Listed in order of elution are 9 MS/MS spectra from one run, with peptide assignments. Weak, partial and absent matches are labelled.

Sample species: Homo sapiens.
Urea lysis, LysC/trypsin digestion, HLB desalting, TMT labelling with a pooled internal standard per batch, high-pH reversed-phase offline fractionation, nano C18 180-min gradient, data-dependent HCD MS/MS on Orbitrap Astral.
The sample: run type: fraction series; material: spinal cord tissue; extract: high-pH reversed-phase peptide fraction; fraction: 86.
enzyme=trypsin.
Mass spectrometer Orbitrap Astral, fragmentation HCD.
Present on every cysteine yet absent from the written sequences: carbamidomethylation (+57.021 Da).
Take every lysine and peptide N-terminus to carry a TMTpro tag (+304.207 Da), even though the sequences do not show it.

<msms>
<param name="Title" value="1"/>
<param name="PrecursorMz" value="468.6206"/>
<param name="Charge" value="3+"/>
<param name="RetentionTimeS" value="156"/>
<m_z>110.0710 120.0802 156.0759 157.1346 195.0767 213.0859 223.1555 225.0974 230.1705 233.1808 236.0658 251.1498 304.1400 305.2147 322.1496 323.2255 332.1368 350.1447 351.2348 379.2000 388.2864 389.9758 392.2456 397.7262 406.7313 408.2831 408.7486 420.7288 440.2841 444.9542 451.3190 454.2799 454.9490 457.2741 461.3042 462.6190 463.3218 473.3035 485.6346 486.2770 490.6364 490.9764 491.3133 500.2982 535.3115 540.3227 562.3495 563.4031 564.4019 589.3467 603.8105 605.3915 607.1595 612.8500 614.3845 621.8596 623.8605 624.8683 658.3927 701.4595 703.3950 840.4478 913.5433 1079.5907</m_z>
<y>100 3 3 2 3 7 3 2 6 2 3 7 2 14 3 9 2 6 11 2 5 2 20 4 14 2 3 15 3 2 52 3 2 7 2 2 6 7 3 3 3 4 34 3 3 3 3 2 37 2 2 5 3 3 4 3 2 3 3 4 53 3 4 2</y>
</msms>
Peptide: SVPDHLK - 0.99
Monoisotopic mass: 1402.8429 Da
Precursor error: -2.1 ppm
Bonds covered: 6 of 6
Organism: Homo sapiens
Neutral mass: 1402.840 Da
Residues the ladder does not order: none
Fragment annotation: immonium H 110.07, PD internal 213.09, HL-28 internal 223.16, HL internal 251.15, intact tag 305.21, PDH internal 350.14, y3^2 351.23, b1 392.25, y4^2 408.75, b5^2 420.73, y1 451.32, y5^2 457.27, precursor-18^3 462.62, a2 463.32, b2-18 473.30, b2 491.31, y2 564.40, y3 701.46, b4 703.40, b5 840.45, y5 913.54

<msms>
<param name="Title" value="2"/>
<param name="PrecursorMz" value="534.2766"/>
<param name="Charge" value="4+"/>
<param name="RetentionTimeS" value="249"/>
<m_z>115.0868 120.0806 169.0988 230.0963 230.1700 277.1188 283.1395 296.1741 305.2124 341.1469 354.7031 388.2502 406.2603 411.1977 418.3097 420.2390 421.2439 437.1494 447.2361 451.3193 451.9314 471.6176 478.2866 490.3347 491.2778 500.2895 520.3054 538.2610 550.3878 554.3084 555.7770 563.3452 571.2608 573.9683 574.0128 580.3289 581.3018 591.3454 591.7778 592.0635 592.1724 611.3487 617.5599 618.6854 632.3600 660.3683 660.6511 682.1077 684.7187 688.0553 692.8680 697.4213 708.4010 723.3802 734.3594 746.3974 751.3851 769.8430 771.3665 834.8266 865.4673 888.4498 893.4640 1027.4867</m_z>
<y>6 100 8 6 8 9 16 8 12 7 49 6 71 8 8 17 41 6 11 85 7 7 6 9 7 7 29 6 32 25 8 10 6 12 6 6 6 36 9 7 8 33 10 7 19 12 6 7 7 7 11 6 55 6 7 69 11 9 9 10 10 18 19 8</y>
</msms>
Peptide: TNACFEPANQM(+15.99)VK - 0.98
Monoisotopic mass: 2133.0844 Da
Precursor error: -3.3 ppm
Bonds covered: 8 of 12
Neutral mass: 2133.077 Da
Residues the ladder does not order: F5-E6, P7-Q10
Fragment annotation: immonium F 120.08, PAN internal 283.14, intact tag 305.21, b1 406.26, PANQ internal 411.20, CFE internal 437.15, y1 451.32, b2 520.31, y2 550.39, y7^2 554.31, a3 563.35, b3 591.35, y3 697.42, a4 723.38, b4-17 734.36, b4 751.39, b6 1027.49

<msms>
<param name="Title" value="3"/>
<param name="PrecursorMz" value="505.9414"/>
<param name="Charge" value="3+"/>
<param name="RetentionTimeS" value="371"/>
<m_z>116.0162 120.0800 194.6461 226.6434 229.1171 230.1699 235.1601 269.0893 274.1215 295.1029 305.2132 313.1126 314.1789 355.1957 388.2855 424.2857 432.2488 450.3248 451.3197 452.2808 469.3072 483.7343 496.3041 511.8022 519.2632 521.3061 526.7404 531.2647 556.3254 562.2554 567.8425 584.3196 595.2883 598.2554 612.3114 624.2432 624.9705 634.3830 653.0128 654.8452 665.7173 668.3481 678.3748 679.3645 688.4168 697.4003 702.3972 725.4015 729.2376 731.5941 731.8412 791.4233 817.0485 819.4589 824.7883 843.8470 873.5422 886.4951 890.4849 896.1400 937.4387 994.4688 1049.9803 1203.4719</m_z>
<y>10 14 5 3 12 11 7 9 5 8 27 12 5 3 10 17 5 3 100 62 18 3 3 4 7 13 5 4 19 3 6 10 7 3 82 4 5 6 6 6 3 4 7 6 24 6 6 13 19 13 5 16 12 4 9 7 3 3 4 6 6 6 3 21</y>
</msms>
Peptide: FCLDN(-17.03)GAK - 0.75
Neutral mass: 1514.802 Da
Fragment annotation: immonium F 120.08, LD internal 229.12, CL internal 274.12, intact tag 305.21, a1 424.29, y1 451.32, b1 452.28, a2 584.32, b2 612.31, a3 697.40, b3 725.40, y5 791.42, y6-18 886.50, b5 937.44, b6 994.47

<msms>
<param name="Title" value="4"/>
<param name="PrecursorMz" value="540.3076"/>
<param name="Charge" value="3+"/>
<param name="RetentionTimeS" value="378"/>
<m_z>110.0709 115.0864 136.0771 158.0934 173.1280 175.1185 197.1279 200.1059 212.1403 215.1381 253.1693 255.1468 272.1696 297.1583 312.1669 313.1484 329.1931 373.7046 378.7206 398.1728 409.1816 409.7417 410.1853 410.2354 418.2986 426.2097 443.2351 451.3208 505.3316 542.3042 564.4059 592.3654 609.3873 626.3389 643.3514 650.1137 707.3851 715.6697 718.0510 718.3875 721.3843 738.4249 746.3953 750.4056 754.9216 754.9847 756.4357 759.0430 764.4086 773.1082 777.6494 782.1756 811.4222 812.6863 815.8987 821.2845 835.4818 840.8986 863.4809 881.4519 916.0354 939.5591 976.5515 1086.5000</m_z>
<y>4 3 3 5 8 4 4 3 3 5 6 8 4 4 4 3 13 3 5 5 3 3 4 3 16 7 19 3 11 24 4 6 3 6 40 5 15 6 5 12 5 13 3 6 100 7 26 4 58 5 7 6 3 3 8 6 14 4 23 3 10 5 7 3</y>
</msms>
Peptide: LSSDGVLTVNGPR - 0.99
Monoisotopic mass: 1617.9011 Da
Precursor error: -0.1 ppm
Bonds covered: 12 of 12
Organism: Homo sapiens
Neutral mass: 1617.901 Da
Residues the ladder does not order: none
Fragment annotation: y1-17 158.09, y1 175.12, LT-18 internal 197.13, LT internal 215.14, y2-17 255.15, y2 272.17, y3-17 312.17, y3 329.19, y7^2 378.72, b1 418.30, y4-17 426.21, y4 443.24, b2 505.33, y5 542.30, b3 592.37, y6 643.35, b4 707.39, y7-18 738.42, b5-18 746.40, y7 756.44, b5 764.41, a6 835.48, b6 863.48, b7 976.55

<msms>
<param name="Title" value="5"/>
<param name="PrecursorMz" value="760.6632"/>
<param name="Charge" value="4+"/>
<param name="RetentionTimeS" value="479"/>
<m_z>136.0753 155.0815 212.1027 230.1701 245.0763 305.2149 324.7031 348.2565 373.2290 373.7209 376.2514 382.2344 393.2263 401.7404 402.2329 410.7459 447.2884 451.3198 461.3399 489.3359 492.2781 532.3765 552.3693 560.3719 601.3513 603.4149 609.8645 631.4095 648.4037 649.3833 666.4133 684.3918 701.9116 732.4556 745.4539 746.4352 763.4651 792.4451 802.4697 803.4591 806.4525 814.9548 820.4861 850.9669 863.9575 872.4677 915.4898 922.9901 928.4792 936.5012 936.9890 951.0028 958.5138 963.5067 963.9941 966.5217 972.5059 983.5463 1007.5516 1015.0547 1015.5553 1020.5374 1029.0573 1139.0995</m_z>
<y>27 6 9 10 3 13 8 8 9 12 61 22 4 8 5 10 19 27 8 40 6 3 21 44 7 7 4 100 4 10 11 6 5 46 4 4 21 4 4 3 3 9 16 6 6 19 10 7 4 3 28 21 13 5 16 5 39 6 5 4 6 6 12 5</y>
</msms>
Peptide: AAPR(+0.98)TFLRPSPEDEAIYGPNTK - 0.80; else AAPRTFLR(+0.98)PSPEDEAIYGPNTK - 0.05
Organism: Homo sapiens
Neutral mass: 3038.624 Da
Fragment annotation for the leading candidate: immonium Y 136.08, GP internal 155.08, PN internal 212.10, ED internal 245.08, intact tag 305.21, y3-18^2 324.70, a1 348.26, y4-18^2 373.23, y4-17^2 373.72, b1 376.25, y4^2 382.23, b5-17^2 393.23, b5^2 401.74, y5-17^2 402.23, y5^2 410.75, b2 447.29, y1 451.32, y6^2 492.28, y2 552.37, b8-17^2 601.35, b8^2 609.86, y3-18 648.40, y3-17 649.38, y3 666.41, b4-17 684.39, b10^2 701.91, y4-18 745.45, y4-17 746.44, y4 763.47, b5 802.47, y5-17 803.46, b12-17^2 806.45, b12^2 814.95, y5 820.49, b13-17^2 863.96, b13^2 872.47, b14-17^2 928.48, b14^2 936.99, b15-18^2 963.51, b15-17^2 963.99, y6-17 966.52, b15^2 972.51, y6 983.55, b16-17^2 1020.54, b16^2 1029.06, b18^2 1139.10

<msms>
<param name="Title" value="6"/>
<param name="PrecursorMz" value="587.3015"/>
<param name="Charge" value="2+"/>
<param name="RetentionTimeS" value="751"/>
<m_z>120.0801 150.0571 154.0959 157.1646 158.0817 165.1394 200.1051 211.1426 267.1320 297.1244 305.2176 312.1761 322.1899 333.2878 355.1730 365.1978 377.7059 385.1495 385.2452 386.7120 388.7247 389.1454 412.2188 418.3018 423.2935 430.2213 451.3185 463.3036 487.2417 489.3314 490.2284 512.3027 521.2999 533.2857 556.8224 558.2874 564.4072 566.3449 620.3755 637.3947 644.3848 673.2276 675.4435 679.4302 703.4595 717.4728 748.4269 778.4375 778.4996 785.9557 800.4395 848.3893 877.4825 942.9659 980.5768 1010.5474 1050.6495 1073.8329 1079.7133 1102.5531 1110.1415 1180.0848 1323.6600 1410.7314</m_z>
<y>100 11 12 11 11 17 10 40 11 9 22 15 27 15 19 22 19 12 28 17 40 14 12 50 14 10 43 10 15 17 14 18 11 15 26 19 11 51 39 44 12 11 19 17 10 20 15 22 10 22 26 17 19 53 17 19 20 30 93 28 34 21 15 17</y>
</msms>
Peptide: LAMQEFM - 0.70
Neutral mass: 1172.588 Da
Fragment annotation: immonium F 120.08, y1 150.06, y2 297.12, b1 418.30, b2 489.33, b3 620.38, b4 748.43, b5 877.48

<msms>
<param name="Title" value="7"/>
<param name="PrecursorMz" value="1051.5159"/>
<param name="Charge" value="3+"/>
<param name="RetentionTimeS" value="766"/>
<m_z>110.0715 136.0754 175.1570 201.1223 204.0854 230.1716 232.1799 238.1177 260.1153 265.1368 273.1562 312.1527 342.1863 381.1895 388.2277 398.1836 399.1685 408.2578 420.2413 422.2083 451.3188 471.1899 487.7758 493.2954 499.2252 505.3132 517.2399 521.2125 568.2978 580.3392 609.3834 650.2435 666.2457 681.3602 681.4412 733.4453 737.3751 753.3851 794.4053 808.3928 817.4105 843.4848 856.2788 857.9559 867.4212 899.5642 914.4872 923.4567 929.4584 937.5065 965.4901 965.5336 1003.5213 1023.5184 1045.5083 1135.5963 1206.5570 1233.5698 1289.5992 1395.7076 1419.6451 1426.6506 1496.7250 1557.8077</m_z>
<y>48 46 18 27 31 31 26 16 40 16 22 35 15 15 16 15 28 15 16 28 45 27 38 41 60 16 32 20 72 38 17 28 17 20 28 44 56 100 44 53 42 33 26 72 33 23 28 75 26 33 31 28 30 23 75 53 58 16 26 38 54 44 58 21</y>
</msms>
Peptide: DTLVWDTPYHTVWDCDFSTGK as its M+1 isotope - 0.99
Monoisotopic mass: 3150.5254 Da
Bonds covered: 10 of 20
Organism: Homo sapiens
Neutral mass: 3151.526 Da (M+1 peak)
Residues the ladder does not order: T2-V4, W5-T7, P8-Y9, H10-T11, D14-D16, F17-S18, T19-G20
Fragment annotation: immonium H 110.07, immonium Y 136.08, PYH internal 398.18, b1 420.24, y1 451.32, a2 493.30, TPYH internal 499.23, y3 609.38, b4 733.45, b11-18^2 808.39, b11^2 817.41, y5 843.48, precursor-17^3 1045.51, b7 1135.60, y8 1233.57, b9 1395.71, y9 1419.65

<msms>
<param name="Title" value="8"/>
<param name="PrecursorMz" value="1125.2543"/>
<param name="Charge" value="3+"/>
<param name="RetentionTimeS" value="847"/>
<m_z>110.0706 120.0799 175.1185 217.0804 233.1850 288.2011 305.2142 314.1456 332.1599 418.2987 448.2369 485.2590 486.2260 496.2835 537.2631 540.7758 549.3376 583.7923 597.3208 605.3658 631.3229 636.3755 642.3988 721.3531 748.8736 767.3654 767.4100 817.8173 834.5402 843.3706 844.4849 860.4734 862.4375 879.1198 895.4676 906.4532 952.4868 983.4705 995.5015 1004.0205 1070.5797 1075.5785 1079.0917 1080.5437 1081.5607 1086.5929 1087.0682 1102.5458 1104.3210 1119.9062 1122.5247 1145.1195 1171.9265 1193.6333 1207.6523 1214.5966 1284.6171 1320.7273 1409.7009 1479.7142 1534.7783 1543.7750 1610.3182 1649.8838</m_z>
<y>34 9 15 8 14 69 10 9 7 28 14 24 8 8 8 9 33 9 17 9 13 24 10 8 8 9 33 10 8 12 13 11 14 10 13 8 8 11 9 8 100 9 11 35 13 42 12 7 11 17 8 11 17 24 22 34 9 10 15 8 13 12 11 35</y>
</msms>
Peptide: IMSMQGQITDSNISEILHPEVQTLDLR as its M+1 isotope - 0.99
Monoisotopic mass: 3371.7390 Da
Bonds covered: 16 of 26
Organism: Homo sapiens
Neutral mass: 3372.741 Da (M+1 peak)
Residues the ladder does not order: T9-D10, S11-I13, S14-I16, P19-E20, V21-D25
Fragment annotation: immonium H 110.07, y1 175.12, TD internal 217.08, y2 288.20, intact tag 305.21, QGQ internal 314.15, b1 418.30, b2 549.34, b3 636.38, b4 767.41, y7 844.48, b5 895.47, b6 952.49, y9 1070.58, b7 1080.54, y19-18^2 1081.56, b8 1193.63, y10 1207.65, y11 1320.73, b10 1409.70, b11-17 1479.71, b25-17^2 1534.78, y14 1649.88

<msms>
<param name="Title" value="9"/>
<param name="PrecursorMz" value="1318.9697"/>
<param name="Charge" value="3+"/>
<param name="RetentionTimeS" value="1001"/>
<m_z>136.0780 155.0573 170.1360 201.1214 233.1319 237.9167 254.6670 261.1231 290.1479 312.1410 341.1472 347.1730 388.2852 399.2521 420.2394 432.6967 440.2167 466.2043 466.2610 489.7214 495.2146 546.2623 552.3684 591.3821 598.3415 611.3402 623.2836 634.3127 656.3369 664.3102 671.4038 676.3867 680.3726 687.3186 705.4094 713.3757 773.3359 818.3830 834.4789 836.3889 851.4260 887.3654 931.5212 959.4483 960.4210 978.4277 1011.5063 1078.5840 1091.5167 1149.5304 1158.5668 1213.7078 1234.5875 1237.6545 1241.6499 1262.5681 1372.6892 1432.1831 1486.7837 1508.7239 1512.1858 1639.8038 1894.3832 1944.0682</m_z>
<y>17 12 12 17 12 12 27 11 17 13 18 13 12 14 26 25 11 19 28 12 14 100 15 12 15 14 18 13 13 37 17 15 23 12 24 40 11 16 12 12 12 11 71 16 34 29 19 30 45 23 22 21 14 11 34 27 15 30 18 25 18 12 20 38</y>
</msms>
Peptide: DEDAENLGNFVMFPAN(+0.98)GNIDLMYFPYYGK as its M+1 isotope - 0.70; else DEDAENLGNFVMFPANGN(+0.98)IDLMYFPYYGK as its M+1 isotope - 0.15; else DEDAENLGNFVMFPANGNIDLMYFPYYGK as its M+2 isotope - 0.05
Organism: Homo sapiens
Neutral mass: 3953.887 Da (M+1 peak)
Fragment annotation for the leading candidate: immonium Y 136.08, PAN(+0.98)G internal 341.15, b1 420.24, y5^2 466.26, b3 664.31, y3 671.40, y4 834.48, y5 931.52, b6-18 960.42, b6 978.43, y6 1078.58, b7 1091.52, a9 1234.59, y7 1241.65, b9 1262.57, y8 1372.69, y22^2 1432.18, b11 1508.72